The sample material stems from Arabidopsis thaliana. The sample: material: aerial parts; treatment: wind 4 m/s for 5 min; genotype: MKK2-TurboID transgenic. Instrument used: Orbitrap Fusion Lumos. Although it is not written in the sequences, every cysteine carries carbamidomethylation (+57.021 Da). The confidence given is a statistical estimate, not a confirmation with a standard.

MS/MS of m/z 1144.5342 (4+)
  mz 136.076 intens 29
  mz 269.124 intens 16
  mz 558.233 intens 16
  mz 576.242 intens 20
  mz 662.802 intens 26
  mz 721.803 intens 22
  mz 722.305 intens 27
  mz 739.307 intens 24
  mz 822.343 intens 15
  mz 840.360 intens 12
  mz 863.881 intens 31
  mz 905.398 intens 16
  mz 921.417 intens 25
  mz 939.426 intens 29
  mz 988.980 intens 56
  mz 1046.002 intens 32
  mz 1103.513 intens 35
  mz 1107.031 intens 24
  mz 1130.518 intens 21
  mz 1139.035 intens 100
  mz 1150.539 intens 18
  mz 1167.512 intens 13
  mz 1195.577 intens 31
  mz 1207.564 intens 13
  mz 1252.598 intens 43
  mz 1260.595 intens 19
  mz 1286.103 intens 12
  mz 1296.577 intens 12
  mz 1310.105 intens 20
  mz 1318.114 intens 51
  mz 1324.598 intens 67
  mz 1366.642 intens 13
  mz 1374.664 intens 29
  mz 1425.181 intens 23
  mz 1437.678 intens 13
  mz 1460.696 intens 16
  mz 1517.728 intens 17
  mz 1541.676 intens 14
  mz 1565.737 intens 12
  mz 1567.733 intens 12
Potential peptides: no peptide assigned
Measured neutral mass: 4574.108 Da